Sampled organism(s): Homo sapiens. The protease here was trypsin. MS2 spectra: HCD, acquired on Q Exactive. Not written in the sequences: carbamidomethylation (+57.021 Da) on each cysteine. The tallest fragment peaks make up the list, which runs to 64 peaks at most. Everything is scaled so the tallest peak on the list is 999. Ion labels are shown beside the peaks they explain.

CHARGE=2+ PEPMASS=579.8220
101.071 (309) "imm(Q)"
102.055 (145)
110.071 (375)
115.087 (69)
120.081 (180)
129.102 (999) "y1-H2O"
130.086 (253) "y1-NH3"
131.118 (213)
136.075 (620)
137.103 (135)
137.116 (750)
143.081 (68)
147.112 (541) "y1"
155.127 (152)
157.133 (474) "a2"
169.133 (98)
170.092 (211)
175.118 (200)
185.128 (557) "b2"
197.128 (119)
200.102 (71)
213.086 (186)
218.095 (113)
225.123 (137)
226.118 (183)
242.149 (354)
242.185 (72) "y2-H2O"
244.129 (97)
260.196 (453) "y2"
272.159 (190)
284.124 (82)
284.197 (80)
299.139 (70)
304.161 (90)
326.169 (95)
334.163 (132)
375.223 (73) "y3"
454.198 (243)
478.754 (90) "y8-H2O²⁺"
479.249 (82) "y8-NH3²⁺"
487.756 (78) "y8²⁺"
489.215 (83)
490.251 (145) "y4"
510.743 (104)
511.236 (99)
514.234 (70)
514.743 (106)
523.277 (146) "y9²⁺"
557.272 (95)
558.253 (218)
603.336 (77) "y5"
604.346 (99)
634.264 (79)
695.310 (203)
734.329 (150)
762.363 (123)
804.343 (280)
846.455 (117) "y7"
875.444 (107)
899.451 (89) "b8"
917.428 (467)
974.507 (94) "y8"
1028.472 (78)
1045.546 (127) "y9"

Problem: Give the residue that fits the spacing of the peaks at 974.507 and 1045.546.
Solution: The difference is 71.039, which corresponds to alanine (A), residue mass 71.037.

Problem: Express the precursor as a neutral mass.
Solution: The m/z less the proton mass (1.00728), all multiplied by 2, is 1157.629 Da.

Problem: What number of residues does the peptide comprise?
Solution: A total of 10 residues.

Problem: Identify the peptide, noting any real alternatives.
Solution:
1. IAQDKLN(+0.98)DIK (99%)

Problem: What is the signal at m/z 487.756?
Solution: For m/z 487.756, the assignment is y8²⁺: the last 8 residues (QDKLNDIK), charge 2+.

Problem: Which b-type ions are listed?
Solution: b2 and b8.

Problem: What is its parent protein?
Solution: DNA repair protein RAD50 (RAD50, Q92878), residues 939 to 948.

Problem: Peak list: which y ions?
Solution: y1, y2, y3, y4, y5, y7, y8 and y9.